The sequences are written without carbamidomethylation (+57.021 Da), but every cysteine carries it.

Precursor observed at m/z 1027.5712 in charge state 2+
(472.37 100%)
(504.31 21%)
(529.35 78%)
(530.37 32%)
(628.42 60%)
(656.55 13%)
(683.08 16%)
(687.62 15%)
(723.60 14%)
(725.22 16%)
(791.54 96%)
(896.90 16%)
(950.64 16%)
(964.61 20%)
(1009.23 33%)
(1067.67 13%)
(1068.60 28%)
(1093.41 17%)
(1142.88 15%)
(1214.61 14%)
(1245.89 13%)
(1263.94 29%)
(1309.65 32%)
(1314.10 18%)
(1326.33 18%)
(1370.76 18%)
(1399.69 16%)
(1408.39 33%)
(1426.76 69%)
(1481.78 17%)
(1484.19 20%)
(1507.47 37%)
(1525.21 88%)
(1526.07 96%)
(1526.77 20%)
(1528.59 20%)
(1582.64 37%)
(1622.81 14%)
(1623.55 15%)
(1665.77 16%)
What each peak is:
mz,ion
472.37,y4
1526.07,b14
791.54,y7
529.35,y5
1426.76,b13
628.42,y6
530.37,y5 iso1
1263.94,b12
1370.76,y12
723.60,b8-H2O
1214.61,y10
656.55,a7
1245.89,b12-H2O
1067.67,y9
Possible sequences:
1. TAAITLLGVM[Oxidation]YLYVGPSLR (confidence 99%)
Modifications: oxidation on M10 | Elemental formula: C95H156N22O26S | Monoisotopic mass: 2053.1282 Da | Bonds covered: 7 of 18 | Source protein: Cytoskeleton-associated protein 5 (CKAP5, Q14008) | Observed mass: 2053.128 Da

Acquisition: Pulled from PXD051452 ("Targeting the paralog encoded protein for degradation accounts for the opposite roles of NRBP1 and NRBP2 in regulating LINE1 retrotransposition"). Organism: Homo sapiens. Sample details: strain: MCF-7; material: cells; extract: immunoprecipitate, in-gel trypsin digest. Enzyme used for proteolysis: trypsin. Low-resolution MS/MS; allow 0.5 m/z on fragment masses.